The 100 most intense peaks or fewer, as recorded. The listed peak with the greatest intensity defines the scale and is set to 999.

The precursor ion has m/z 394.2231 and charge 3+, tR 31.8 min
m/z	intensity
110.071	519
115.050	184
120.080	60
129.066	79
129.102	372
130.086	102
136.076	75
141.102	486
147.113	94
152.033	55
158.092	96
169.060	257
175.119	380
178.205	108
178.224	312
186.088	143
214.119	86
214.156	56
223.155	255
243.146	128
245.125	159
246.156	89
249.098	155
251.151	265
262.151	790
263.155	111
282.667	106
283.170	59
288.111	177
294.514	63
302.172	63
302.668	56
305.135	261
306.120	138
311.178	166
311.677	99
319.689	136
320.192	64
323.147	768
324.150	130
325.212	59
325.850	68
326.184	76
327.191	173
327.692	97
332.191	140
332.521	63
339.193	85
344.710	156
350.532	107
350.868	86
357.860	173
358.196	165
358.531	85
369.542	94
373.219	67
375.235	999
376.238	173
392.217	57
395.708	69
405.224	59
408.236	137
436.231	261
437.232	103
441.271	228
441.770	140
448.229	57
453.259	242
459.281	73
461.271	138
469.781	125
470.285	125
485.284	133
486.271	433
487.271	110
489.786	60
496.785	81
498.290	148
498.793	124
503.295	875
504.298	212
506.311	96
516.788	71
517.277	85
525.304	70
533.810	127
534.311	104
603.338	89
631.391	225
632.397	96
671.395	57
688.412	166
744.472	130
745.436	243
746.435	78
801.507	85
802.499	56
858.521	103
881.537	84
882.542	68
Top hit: GQHIK[GG]QLSR
Confidence: 99%
Other contenders: none in contention
Chemical formula: C49H85N19O15
Calculated monoisotopic mass: 1179.6473 Da
Error: +0.2 ppm
Explained intensity: 52%
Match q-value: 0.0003
Precursor neutral mass: 1179.647 Da
Peak identities: 110.071: imm(H) | 158.092: a2 | 169.060: b2-NH3 | 175.119: y1 | 186.088: b2 | 223.155: int HI-CO | 243.146: y4-H2O²⁺ | 245.125: y2-NH3 | 251.151: int HI | 262.151: y2 | 263.155: y2 M+1 | 305.135: b3-H2O | 306.120: b3-NH3 | 323.147: b3 | 324.150: b3 M+1 | 373.219: y5²⁺ | 375.235: y3 | 376.238: y3 M+1 | 408.236: a4 | 436.231: b4 | 437.232: b4 M+1 | 485.284: y4-H2O | 486.271: y4-NH3 | 487.271: y4-NH3 M+1 | 498.290: y7²⁺ | 498.793: y7²⁺ M+1 | 503.295: y4 | 504.298: y4 M+1 | 745.436: y5 | 746.435: y5 M+1 | 858.521: y6

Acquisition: Origin (species): Homo sapiens. Sample details: strain: HEK293T; material: cells; extract: K-ε-GG ubiquitin remnant peptide enrichment. The enzyme used for digestion was trypsin. Mass spectrometer: Orbitrap Fusion Lumos. Fragmentation method: HCD.